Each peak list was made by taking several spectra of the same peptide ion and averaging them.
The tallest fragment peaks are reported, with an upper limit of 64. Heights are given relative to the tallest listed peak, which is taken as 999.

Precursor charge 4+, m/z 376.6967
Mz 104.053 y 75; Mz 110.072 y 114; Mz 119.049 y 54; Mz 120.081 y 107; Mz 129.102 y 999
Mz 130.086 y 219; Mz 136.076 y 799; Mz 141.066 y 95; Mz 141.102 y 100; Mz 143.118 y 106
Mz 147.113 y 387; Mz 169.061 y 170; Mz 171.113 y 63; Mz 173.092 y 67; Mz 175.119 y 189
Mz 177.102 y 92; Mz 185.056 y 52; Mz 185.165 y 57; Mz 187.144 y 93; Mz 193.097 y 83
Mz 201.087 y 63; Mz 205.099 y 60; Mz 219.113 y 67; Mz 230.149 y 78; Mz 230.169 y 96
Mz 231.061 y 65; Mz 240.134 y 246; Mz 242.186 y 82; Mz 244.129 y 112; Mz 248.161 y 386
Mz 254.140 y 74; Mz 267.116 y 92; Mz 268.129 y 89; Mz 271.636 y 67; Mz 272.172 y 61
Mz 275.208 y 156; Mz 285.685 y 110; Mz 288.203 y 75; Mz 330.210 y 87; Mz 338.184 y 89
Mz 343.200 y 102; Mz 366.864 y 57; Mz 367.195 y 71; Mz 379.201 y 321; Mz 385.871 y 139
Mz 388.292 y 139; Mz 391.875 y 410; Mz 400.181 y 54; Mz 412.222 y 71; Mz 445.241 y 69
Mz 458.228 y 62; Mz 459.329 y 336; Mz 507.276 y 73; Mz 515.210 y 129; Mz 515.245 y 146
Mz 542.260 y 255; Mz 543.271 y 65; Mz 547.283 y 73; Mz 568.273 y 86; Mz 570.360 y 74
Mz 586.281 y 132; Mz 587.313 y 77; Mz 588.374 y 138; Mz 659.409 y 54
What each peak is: 129.102 y1-H2O, 130.086 y1-NH3, 147.113 y1, 230.169 y4++, 244.129 internal GVS, 275.208 y2, 285.685 y5-H2O++, 330.210 y6++, 388.292 y3, 400.181 b3, 445.241 y8++, 459.329 y4, 570.360 y5-H2O, 588.374 y5, 659.409 y6
Match: (gg)-EGVSKDDAEALKK
Estimated confidence: firm, 99%
Runners-up: none close
Modified residues: a diglycine remnant of ubiquitin on the N-terminus
Monoisotopic mass: 1502.7577 Da
Intensity explained: 33%
Cleavages seen: 8 of 12
Protein match: Large ribosomal subunit protein bL12 (rplL, P0A7K2)
Residues: 97-109
Protein's organism: Escherichia coli
Residues whose order the peaks leave open: E1-V3, S4-K5

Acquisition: Derived from Escherichia coli. Ions fragmented via HCD.